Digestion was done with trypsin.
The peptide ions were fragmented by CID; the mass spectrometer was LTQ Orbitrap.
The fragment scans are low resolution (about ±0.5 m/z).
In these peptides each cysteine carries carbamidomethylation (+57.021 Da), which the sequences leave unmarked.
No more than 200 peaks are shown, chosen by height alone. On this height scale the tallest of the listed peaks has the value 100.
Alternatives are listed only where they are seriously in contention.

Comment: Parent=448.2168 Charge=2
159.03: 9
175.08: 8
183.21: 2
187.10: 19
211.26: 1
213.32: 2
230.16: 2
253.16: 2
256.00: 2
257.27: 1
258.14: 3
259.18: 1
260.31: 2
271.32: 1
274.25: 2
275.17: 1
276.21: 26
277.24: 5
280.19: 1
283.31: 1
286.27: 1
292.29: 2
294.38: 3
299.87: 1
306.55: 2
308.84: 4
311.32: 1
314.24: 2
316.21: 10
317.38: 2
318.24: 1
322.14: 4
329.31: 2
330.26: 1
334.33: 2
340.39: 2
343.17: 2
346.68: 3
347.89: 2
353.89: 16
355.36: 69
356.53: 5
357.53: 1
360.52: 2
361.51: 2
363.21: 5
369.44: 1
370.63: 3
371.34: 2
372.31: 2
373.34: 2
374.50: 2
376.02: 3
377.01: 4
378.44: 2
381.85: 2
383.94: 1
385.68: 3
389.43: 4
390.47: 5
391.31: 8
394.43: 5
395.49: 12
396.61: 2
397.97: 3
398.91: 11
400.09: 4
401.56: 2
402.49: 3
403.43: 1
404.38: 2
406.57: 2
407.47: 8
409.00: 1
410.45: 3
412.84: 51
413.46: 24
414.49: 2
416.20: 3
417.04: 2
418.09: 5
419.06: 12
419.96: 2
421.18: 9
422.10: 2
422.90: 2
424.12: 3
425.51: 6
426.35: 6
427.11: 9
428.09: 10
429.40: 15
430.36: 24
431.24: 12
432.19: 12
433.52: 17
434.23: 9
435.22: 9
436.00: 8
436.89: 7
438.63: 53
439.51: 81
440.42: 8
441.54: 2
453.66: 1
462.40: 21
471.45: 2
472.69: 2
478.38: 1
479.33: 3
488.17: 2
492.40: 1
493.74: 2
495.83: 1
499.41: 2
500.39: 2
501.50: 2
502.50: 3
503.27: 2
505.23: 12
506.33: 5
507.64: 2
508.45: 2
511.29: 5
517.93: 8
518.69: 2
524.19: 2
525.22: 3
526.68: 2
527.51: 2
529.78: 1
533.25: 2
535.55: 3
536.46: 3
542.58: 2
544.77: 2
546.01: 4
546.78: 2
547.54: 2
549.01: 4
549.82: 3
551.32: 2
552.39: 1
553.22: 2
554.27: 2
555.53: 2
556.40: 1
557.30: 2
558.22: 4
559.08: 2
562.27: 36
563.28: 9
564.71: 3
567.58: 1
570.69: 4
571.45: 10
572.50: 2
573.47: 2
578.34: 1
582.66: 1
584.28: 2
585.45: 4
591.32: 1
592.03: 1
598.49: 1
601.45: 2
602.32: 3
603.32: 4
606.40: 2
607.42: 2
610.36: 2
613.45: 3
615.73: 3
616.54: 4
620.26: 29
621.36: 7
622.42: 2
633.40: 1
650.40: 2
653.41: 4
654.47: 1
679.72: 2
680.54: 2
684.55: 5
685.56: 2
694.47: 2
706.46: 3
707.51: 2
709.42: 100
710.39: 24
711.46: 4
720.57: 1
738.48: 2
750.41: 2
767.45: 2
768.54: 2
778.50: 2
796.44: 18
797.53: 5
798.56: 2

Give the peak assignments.
a2+	159.03
y1+	175.08
b2+	187.10
y2+	276.21
b3-H2O+	316.21
y6++	355.36
y7++	398.91
parent-H2O++	439.51
y4+ or b5+	505.23
y5+	562.27
y5+ isotope	563.28
b6+	620.26
b6+ isotope	621.36
y6+	709.42
y6+ isotope	710.39
y7+	796.44
y7+ isotope	797.53

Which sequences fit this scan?
- VSFGNDTR 0.99

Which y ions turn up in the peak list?
y1, y2, y5, y6 and y7.

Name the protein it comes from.
plus-end-directed kinesin ATPase (Kif1a, G3UW47), residues 1235 to 1242.